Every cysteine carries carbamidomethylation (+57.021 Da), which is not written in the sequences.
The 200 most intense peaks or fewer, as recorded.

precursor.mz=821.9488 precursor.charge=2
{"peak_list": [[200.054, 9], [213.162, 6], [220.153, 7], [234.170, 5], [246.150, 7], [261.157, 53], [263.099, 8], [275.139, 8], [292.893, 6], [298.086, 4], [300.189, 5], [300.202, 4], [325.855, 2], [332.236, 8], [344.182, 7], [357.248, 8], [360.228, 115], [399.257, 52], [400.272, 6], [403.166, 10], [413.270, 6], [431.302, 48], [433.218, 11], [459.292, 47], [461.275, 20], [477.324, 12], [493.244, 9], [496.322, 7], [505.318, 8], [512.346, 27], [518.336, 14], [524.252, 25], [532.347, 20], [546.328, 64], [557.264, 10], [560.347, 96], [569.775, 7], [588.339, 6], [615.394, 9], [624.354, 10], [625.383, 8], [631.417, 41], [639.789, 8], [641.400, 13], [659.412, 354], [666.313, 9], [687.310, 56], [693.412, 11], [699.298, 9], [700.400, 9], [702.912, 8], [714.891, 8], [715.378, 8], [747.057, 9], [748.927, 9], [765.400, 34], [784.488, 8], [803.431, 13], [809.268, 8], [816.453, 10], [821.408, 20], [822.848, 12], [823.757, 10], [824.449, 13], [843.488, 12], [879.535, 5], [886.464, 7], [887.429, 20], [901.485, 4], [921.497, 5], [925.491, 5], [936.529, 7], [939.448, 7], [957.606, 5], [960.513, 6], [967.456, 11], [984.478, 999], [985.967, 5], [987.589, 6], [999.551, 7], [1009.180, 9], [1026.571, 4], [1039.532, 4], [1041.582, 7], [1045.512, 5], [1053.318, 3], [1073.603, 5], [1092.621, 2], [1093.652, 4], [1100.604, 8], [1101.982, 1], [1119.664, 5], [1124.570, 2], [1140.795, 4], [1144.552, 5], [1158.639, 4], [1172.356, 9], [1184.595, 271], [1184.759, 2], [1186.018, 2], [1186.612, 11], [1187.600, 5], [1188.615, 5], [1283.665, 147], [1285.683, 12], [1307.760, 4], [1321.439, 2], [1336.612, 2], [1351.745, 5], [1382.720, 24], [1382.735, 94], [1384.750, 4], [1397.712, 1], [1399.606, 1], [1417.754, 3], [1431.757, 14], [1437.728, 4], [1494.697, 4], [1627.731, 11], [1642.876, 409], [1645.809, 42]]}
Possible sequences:
1. LFVVK[+72.0211]PSLYYDAR, leaning
Peak annotations: 261.16 b2+, 300.19 int(VK[+72.0211]), 332.24 a3+, 360.23 b3+, 399.26 int(VVK[+72.0211]), 431.30 a4+, 459.29 b4+, 524.25 y4+, 546.33 int(FVVK[+72.0211]), 631.42 a5+, 641.40 b5-H2O+, 659.41 b5+, 687.31 y5+, 765.40 y12++, 843.49 b7+, 887.43 y7+, 967.46 y8-NH3+, 984.48 y8+, 1184.60 y9+, 1283.67 y10+, 1382.74 y11+, 1397.71 b11+, 1642.88 parent+

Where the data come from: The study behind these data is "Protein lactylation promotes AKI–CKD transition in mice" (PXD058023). Derived from Mus musculus. The protease here was trypsin. Recorded on timsTOF Pro. Charge deconvolution was applied to those fragments whose charge was readable.